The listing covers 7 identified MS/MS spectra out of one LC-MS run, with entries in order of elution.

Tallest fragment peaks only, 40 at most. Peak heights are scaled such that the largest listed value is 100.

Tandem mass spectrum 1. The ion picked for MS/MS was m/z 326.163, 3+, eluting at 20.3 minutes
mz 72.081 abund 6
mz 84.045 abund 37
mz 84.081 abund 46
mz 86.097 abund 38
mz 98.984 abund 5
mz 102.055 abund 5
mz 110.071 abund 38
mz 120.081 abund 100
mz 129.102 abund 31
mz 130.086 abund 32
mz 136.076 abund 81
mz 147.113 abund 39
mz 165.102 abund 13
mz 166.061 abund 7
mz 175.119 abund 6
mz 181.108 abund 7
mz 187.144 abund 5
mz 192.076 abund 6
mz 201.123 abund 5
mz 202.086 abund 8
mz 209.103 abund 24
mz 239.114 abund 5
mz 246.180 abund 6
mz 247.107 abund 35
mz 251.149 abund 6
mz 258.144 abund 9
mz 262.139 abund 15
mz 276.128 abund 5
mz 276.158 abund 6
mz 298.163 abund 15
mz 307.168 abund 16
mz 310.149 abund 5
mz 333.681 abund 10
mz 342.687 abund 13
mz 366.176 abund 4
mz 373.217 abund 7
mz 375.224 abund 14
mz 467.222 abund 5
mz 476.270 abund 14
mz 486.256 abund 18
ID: EYAHTLDK, near certain
Molecular formula: C43H65N11O15 | Calculated monoisotopic mass: 975.4662 Da | Cleavages seen: 6 of 7 | Species: Mytilus edulis
Fragment ions: y1 = 147.11, y2 = 262.14, y3 = 375.22, y4 = 476.27, y5^2+ = 307.17, y6^2+ = 342.69, y1-H2O = 129.10, y1-NH3 = 130.09, y5-H2O^2+ = 298.16, y6-H2O^2+ = 333.68, a1 = 102.06, internal-AH-CO = 181.11, internal-AH = 209.10, internal-HT = 239.11, internal-AHT = 310.15, internal-HTLD = 467.22, E-H2O immonium = 84.05, K-NH3 immonium = 84.08, L/I immonium = 86.10, H immonium = 110.07, Y immonium = 136.08

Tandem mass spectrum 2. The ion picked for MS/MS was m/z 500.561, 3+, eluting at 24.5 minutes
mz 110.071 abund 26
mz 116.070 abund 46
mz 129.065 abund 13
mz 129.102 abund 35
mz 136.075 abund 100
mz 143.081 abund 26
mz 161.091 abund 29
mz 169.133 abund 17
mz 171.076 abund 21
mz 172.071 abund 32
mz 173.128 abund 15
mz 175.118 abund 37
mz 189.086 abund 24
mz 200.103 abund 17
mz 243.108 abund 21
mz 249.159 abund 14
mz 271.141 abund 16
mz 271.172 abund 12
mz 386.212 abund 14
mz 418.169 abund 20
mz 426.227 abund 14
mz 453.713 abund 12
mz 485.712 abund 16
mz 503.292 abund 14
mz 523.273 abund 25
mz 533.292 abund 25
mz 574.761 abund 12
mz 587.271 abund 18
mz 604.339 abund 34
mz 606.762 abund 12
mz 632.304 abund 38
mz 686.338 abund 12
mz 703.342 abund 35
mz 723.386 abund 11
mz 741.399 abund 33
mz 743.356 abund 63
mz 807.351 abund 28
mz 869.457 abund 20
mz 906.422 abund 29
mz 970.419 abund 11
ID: STVGNAYGYHQM[+15.9949]R, near certain
Molecular formula: C63H94N20O21S | Calculated monoisotopic mass: 1498.6623 Da | Cleavages seen: 6 of 12 | Species: Mytilus edulis
Fragment ions: y1 = 175.12, y4 = 587.27, y6 = 807.35, y7 = 970.42, y7^2+ = 485.71, y10^2+ = 606.76, b2 = 189.09, y3-CH4SO = 386.21, y4-CH4SO = 523.27, y5-CH4SO = 686.34, y6-CH4SO = 743.36, y7-CH4SO = 906.42, y7-CH4SO^2+ = 453.71, y10-CH4SO^2+ = 574.76, b2-H2O = 171.08, a2 = 161.09, internal-GNA = 243.11, internal-VGN = 271.14, H immonium = 110.07, Y immonium = 136.08

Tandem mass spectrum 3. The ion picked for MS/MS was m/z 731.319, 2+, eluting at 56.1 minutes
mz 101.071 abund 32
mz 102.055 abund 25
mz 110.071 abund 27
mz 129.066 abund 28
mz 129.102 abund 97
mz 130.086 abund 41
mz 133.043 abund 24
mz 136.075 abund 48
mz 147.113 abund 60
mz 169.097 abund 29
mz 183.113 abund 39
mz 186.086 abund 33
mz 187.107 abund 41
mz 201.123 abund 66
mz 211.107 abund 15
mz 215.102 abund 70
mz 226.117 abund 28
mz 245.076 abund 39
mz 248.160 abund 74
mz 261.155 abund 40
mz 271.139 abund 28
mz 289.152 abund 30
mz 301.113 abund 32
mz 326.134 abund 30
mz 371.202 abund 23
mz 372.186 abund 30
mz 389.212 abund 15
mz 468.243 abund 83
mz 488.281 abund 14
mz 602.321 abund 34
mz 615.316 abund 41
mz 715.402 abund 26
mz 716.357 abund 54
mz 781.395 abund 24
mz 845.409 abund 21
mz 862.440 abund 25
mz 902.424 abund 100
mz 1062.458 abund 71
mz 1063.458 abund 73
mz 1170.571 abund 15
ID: VDGQC[+57.0215]GETFGYTK, near certain
Molecular formula: C62H92N16O23S | Calculated monoisotopic mass: 1460.6242 Da | Cleavages seen: 9 of 12 | Species: Mytilus edulis
Fragment ions: y1 = 147.11, y2 = 248.16, y4 = 468.24, y5 = 615.32, y6 = 716.36, y7 = 845.41, y8 = 902.42, y9 = 1062.46, b2 = 215.10, y1-H2O = 129.10, y1-NH3 = 130.09, a2 = 187.11, internal-GQ = 186.09, internal-DGQ = 301.11, Q immonium = 101.07, E immonium = 102.06, C(cam) immonium = 133.04, Y immonium = 136.08, y9 iso1 = 1063.46

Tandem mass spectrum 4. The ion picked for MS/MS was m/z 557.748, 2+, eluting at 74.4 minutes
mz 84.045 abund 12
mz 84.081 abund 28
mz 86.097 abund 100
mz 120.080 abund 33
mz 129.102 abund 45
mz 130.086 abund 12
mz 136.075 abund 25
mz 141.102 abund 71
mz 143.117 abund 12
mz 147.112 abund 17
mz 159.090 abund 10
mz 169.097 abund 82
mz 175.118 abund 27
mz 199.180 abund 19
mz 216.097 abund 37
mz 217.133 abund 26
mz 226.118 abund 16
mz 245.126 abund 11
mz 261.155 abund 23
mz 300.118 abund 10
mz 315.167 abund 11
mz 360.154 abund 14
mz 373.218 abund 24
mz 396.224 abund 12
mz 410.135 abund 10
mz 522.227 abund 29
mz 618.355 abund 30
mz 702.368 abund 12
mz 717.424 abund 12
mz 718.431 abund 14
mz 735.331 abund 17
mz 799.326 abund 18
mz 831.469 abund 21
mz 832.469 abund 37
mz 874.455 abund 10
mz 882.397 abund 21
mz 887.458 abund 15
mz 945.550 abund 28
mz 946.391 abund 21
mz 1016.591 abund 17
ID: APFDM[+15.9949]FENK, near certain
Molecular formula: C50H71N11O16S | Calculated monoisotopic mass: 1113.4801 Da | Cleavages seen: 5 of 8 | Species: Mytilus edulis
Fragment ions: y1 = 147.11, y2 = 261.16, y6 = 799.33, y7 = 946.39, y8^2+ = 522.23, b2 = 169.10, y1-H2O = 129.10, y1-NH3 = 130.09, y6-CH4SO = 735.33, y7-CH4SO = 882.40, a2 = 141.10, internal-PFD = 360.15, internal-FDM[+15.9949] = 410.14, E-H2O immonium = 84.05, K-NH3 immonium = 84.08, F immonium = 120.08

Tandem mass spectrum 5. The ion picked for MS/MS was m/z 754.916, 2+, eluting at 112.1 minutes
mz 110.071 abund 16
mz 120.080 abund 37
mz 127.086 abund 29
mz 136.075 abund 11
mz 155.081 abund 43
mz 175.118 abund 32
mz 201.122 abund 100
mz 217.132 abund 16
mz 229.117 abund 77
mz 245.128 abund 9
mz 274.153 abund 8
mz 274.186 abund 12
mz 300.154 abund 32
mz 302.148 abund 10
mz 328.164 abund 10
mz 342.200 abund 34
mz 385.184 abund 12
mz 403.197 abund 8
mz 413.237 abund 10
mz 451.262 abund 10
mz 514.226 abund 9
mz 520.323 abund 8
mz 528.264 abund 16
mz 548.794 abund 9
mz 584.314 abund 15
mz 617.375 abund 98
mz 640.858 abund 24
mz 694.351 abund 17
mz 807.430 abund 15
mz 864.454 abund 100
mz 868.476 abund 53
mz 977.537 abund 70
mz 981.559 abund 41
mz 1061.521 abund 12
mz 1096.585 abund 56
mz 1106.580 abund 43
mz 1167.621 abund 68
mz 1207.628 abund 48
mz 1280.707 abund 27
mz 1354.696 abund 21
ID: DILADINHPFVVR, near certain
Molecular formula: C69H109N19O19 | Calculated monoisotopic mass: 1507.8147 Da | Cleavages seen: 9 of 12 | Species: Mytilus edulis
Fragment ions: y1 = 175.12, y2 = 274.19, y4 = 520.32, y5 = 617.38, y7 = 868.48, y8 = 981.56, y9 = 1096.59, y9^2+ = 548.79, y10 = 1167.62, y10^2+ = 584.31, y11 = 1280.71, y11^2+ = 640.86, b2 = 229.12, b3 = 342.20, b4 = 413.24, b5 = 528.26, a2 = 201.12, internal-PF-CO = 217.13, internal-PF = 245.13, internal-LAD = 300.15, H immonium = 110.07, F immonium = 120.08
Another precursor seems to contribute: GPFTEIGINEYLR/2 at m/z 754.89, with b2 = 155.08, b3 = 302.15, b4 = 403.20, y3 = 451.26, y5 = 694.35, y6 = 807.43, y7 = 864.45, y8 = 977.54, y9 = 1106.58, y10 = 1207.63, y11 = 1354.70

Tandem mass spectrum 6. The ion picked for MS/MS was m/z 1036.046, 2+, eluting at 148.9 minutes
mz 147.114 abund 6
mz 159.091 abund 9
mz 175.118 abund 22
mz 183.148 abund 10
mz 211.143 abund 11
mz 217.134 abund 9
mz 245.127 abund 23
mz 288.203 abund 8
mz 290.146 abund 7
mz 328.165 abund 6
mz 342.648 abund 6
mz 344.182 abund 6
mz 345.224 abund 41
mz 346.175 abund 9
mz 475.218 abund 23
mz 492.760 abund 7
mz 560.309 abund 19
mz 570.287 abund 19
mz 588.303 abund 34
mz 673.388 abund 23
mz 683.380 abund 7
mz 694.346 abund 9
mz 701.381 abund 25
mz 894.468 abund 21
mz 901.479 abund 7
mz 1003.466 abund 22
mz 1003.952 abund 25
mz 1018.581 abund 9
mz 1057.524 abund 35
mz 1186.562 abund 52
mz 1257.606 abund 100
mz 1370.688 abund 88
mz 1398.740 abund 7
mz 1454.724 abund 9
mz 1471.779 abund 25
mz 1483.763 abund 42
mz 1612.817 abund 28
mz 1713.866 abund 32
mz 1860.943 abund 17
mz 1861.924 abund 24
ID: LPFTEILAEYSLAYDAVR, near certain
Molecular formula: C97H147N21O29 | Calculated monoisotopic mass: 2070.0674 Da | Cleavages seen: 12 of 17 | Species: Mytilus edulis
Fragment ions: y1 = 175.12, y3 = 345.22, y6 = 694.35, y8 = 894.47, y9 = 1057.52, y10 = 1186.56, y11 = 1257.61, y12 = 1370.69, y13 = 1483.76, y14 = 1612.82, y15 = 1713.87, y16 = 1860.94, b2 = 211.14, b5 = 588.30, b6 = 701.38, b5-H2O = 570.29, b6-H2O = 683.38, a2 = 183.15, a5 = 560.31, a6 = 673.39, internal-PF-CO = 217.13, internal-PF = 245.13, internal-PFT-H2O = 328.17, internal-TEI = 344.18, internal-PFT = 346.18, internal-PFTE = 475.22

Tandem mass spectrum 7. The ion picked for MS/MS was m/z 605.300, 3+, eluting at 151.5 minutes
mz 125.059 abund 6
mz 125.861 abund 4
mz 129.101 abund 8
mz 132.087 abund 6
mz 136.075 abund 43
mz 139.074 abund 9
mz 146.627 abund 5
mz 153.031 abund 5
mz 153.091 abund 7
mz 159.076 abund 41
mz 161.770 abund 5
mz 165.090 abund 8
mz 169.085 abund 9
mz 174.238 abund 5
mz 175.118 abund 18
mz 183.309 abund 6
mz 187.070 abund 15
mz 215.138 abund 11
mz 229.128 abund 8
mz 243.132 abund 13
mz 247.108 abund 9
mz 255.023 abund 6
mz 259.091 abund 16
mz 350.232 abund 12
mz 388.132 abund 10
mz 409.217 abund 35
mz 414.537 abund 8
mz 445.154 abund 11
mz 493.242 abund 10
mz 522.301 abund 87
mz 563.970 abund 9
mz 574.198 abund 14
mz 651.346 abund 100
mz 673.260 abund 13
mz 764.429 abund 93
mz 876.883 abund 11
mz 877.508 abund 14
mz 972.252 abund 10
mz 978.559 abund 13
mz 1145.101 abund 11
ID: DAEEEVYTILELYAR, near certain
Molecular formula: C81H124N18O29 | Calculated monoisotopic mass: 1812.8782 Da | Cleavages seen: 11 of 14
Fragment ions: y1 = 175.12, y3 = 409.22, y4 = 522.30, y5 = 651.35, y6 = 764.43, y7 = 877.51, y8 = 978.56, b2 = 187.07, b4 = 445.15, b5 = 574.20, b6 = 673.26, y2-NH3 = 229.13, a2 = 159.08, internal-TI = 215.14, internal-LE = 243.13, internal-EE = 259.09, internal-EEE = 388.13, Y immonium = 136.08

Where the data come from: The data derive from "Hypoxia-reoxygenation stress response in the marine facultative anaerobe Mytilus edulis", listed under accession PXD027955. The origin of the sample is Mytilus edulis. Recorded for this sample: material: digestive gland mitochondria; extract: phosphoprotein enrichment; treatment: normoxic control. Protein cleavage by trypsin. MS/MS acquired on Q Exactive.